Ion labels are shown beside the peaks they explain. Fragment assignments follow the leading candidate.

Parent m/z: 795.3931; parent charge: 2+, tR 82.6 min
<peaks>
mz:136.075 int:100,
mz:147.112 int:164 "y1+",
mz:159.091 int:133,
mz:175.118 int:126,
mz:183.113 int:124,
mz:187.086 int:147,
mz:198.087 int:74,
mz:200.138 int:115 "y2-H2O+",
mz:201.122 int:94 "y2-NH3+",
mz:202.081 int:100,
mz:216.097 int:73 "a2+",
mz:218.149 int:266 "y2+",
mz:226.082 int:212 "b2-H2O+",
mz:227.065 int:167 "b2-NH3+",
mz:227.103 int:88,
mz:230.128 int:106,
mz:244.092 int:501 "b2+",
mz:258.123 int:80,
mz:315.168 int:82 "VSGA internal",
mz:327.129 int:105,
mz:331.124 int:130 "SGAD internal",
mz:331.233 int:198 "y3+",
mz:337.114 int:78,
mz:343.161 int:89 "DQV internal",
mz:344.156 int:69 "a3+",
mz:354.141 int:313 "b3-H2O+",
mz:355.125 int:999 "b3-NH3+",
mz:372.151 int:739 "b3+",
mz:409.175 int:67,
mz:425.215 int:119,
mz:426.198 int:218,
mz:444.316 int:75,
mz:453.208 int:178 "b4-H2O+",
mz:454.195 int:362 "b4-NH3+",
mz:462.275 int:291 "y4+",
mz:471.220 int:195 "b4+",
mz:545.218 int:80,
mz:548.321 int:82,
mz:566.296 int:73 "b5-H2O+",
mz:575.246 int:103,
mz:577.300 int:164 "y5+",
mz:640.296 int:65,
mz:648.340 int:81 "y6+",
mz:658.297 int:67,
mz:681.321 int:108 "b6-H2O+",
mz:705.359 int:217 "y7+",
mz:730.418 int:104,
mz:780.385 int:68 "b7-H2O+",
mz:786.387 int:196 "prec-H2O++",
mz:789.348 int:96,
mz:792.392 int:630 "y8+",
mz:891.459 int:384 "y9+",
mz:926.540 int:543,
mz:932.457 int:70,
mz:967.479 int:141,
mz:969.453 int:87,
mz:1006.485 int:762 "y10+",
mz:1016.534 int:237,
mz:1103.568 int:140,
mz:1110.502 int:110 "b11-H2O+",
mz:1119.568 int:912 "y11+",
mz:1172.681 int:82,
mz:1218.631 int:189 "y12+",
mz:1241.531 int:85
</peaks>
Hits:
* QDQVLDVSGADMLAK, 99%
PTMs: none; Molecular formula: C66H112N18O25S; Theoretical neutral mass: 1588.7767 Da; Explained intensity: 71%; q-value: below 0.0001; From protein: Monoacylglycerol lipase ABHD6 (ABHD6, Q9BV23); Taxon: Homo sapiens; Observed mass: 1588.772 Da; Residues the ladder does not order: Q1-D2

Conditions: The sample derives from Homo sapiens. Protein digestion was performed with trypsin. The mass spectrometer used for acquisition was Orbitrap Fusion Lumos.